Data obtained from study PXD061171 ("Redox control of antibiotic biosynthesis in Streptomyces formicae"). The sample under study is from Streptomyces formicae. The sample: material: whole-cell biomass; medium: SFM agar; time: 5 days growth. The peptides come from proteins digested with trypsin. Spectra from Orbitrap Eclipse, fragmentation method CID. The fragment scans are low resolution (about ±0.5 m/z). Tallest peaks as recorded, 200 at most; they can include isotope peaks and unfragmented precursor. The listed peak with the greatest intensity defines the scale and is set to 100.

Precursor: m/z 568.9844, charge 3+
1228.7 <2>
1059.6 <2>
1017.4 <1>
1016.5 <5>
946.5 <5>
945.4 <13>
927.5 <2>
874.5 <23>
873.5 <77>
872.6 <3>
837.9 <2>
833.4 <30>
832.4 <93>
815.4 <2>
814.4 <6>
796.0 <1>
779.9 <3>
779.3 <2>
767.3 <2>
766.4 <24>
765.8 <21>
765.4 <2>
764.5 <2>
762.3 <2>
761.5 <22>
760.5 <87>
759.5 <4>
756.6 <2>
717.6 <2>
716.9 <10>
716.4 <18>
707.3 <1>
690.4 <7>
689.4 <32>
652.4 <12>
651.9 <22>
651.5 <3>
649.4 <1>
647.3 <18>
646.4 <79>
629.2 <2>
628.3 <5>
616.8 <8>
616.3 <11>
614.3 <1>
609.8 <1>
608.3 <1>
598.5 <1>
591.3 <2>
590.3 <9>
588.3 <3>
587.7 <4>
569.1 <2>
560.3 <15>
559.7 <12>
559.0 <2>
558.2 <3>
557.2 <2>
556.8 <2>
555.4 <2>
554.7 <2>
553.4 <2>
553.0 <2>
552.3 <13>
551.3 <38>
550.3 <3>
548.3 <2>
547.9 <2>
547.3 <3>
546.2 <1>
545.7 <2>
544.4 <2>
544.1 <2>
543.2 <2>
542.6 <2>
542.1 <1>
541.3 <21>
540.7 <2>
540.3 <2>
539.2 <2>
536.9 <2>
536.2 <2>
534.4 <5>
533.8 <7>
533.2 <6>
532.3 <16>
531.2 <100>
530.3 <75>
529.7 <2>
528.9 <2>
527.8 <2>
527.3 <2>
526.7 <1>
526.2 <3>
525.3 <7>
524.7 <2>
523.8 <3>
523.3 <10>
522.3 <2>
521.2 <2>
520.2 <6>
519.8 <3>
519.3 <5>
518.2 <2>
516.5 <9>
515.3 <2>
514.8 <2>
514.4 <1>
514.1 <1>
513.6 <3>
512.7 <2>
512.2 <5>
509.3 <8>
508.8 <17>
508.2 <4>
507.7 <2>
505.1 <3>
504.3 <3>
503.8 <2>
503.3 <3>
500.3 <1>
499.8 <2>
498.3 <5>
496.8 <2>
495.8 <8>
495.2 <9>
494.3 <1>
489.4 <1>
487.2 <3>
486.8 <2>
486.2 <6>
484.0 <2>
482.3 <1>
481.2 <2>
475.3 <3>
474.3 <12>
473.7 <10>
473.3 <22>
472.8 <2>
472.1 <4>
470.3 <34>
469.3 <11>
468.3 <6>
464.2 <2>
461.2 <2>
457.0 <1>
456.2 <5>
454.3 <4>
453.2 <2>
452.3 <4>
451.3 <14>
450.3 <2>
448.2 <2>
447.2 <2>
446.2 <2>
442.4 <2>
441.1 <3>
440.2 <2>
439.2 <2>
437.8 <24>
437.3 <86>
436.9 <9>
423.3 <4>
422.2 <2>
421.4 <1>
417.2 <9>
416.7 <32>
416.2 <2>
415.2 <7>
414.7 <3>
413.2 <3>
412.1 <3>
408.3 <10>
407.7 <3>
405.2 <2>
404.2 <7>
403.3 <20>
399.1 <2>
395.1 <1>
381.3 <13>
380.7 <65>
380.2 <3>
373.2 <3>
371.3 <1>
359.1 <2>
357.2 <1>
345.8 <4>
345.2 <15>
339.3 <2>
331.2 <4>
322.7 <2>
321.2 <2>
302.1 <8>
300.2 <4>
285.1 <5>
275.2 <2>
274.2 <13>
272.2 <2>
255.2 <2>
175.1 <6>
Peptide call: [+304.2071]-VWVALWDGAEVR (prob. 0.99)
Theoretical neutral mass: 1703.9320 Da | Matched intensity: 59% | Bonds covered: 10 of 11 | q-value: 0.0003 | Protein match: Gluconolactonase (KY5_6809, A0A291QJX4) | Species: Streptomyces formicae | Order not shown by the fragments: V1-W2
Peak labels: 175.1 -> y1, 274.2 -> y2, 345.2 -> b3^2, 380.7 -> b4^2, 403.3 -> y3, 416.7 -> y7^2, 437.3 -> b5^2, 473.3 -> y8^2, 474.3 -> y4, 475.3 -> y4 M+1, 508.8 -> y9^2, 530.3 -> b6^2, 531.2 -> y5, 532.3 -> y5 M+1, 590.3 -> b2, 591.3 -> b2 M+1, 616.3 -> b8^2, 646.4 -> y6, 647.3 -> y6 M+1, 689.4 -> b3, 690.4 -> b3 M+1, 716.4 -> b10^2, 760.5 -> b4, 761.5 -> b4 M+1, 766.4 -> b11^2, 832.4 -> y7, 833.4 -> y7 M+1, 873.5 -> b5, 874.5 -> b5 M+1, 945.4 -> y8, 946.5 -> y8 M+1, 1016.5 -> y9, 1017.4 -> y9 M+1